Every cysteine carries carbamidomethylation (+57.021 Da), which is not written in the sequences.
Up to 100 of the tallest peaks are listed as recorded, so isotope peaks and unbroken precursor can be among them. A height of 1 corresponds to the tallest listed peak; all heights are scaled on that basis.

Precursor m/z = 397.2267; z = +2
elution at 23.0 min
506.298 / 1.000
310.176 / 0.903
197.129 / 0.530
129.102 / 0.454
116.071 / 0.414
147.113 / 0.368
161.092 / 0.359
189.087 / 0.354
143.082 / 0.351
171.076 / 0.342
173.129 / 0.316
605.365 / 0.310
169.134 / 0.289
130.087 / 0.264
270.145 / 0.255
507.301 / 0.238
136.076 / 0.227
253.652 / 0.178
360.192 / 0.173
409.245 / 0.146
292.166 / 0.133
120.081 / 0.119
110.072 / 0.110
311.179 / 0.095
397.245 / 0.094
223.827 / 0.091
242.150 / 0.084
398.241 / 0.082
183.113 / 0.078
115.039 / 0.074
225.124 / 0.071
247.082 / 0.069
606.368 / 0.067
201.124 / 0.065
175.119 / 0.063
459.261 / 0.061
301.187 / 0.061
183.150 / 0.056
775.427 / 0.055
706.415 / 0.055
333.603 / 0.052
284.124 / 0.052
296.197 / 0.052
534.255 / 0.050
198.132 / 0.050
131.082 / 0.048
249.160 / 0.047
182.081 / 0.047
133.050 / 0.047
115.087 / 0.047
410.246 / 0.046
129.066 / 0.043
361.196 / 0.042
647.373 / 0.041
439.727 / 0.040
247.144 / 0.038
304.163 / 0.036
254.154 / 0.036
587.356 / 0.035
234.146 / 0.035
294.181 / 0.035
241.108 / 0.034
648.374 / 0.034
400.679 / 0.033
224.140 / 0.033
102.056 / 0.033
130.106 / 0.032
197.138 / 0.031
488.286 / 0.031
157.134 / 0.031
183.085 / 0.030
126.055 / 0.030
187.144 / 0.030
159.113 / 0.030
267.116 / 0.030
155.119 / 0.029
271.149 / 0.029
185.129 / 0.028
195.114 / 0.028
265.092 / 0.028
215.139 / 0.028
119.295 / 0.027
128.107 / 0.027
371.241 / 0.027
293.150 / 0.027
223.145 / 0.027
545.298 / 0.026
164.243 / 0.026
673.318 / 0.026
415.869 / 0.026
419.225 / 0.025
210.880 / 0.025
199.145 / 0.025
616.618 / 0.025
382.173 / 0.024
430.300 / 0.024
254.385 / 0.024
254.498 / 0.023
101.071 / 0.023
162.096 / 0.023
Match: STVPVYK
Est. probability: 0.99
Runners-up: nothing close
PTMs: none; Formula: C37H60N8O11; Calculated monoisotopic mass: 792.4382 Da; Precursor error: +0.9 ppm; Matched intensity: 70%; Neutral mass: 792.439 Da; Order not fixed by the main ion series: none
Ions assigned: {"129.102": "y_1-H2O", "130.087": "y_1-NH3", "130.106": "y_1-H2O M+1", "136.076": "Imm-Y", "147.113": "y_1", "161.092": "a_2", "162.096": "a_2 M+1", "169.134": "int(VP-CO)", "171.076": "b_2-H2O", "173.129": "int(TV-CO)", "183.113": "int(TV-H2O)", "189.087": "b_2", "197.129": "int(VP)", "198.132": "int(VP) M+1", "201.124": "int(TV)", "253.652": "y_4++", "254.154": "y_4++ M+1", "270.145": "b_3-H2O", "271.149": "b_3-H2O M+1", "292.166": "y_2-H2O", "293.150": "y_2-NH3", "296.197": "int(VPV)", "310.176": "y_2", "311.179": "y_2 M+1", "360.192": "int(PVY)", "361.196": "int(PVY) M+1", "397.245": "int(TVPV)", "409.245": "y_3", "410.246": "y_3 M+1", "459.261": "int(VPVY)", "488.286": "y_4-H2O", "506.298": "y_4", "507.301": "y_4 M+1", "605.365": "y_5", "606.368": "y_5 M+1", "706.415": "y_6"}

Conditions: Percoll-gradient chloroplasts from rosette leaves; lysis with PreOmics iST buffer, S-trap trypsin digestion; nanoLC (EASY-nLC 1200, Aurora 25 cm C18, 160 min gradient) on Q Exactive HF, positive ESI, data-dependent top-12 MS/MS; label-free quantification. Protein digestion was performed with trypsin. Run on Q Exactive HF, fragmented with HCD.